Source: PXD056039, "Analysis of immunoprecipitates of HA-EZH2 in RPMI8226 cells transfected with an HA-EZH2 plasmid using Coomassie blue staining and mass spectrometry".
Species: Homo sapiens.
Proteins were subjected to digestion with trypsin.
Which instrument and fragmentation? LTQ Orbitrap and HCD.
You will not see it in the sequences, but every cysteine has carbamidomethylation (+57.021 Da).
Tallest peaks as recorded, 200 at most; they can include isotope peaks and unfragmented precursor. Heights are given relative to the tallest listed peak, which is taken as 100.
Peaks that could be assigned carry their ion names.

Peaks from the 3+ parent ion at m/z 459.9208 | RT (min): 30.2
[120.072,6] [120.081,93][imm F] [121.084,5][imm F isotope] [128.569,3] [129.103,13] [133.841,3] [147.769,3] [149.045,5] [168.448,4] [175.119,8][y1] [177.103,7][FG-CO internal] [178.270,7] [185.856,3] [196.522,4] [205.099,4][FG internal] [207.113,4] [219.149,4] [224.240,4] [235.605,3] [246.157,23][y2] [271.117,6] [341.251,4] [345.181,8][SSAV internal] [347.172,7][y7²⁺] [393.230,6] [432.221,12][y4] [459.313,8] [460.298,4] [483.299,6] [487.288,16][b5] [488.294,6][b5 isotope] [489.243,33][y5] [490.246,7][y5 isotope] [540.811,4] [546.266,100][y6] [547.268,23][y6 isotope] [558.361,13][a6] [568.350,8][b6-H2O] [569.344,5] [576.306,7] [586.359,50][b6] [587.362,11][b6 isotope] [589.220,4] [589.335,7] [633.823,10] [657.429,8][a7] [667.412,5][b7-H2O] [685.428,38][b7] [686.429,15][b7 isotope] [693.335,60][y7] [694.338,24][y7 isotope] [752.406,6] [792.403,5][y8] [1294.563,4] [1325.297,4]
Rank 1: KLSSAVVFGGGEAR
Confidence: secure
Alternative assignments: nothing close
Modifications: none
Calculated mass: 1376.7412 Da
Matched intensity: 80%
Cleavages seen: 8 of 13
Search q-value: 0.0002
Protein's organism: Homo sapiens
Observed mass: 1376.741 Da
Order not shown by the fragments: K1-A5, G11-E12